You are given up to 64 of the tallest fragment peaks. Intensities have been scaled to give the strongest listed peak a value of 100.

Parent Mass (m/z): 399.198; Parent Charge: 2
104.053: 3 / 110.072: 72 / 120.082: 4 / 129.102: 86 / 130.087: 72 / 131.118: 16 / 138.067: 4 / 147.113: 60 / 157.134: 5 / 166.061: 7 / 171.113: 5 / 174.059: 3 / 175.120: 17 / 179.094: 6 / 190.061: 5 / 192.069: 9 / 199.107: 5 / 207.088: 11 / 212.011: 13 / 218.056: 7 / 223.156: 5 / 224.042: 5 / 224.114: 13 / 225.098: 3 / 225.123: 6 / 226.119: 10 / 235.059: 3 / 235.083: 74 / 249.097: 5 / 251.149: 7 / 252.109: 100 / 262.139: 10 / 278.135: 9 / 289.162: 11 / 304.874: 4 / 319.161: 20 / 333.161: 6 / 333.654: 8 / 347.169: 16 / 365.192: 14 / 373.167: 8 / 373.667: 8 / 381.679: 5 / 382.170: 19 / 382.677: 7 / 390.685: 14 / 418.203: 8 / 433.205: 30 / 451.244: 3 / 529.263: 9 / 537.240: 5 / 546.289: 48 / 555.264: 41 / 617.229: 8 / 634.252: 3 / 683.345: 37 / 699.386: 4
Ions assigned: 147.113 y1, 262.139 y2, 319.161 y3, 433.205 y4, 546.289 y5, 683.345 y6, 252.109 b2, 365.192 b3, 129.102 y1-H2O, 130.087 y1-NH3, 529.263 y5-NH3, 235.083 b2-NH3, 634.252 b6-NH3, 224.114 a2, 390.685 precursor-NH3++, 223.156 int. HL-CO, 251.149 int. HL, 110.072 imm(H)
Putative peptide: NHLNGDK (very strong, 99%)
Backbone bonds with an ion: 6 of 6
Taxon: Bacillus subtilis
Precursor neutral mass: 796.381 Da

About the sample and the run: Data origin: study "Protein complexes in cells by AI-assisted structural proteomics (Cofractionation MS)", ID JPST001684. Taxonomy: Bacillus subtilis subsp. subtilis str. 168. Sample conditions: strain: 168. The proteins were cleaved with trypsin. Mass spectrometer: Q Exactive.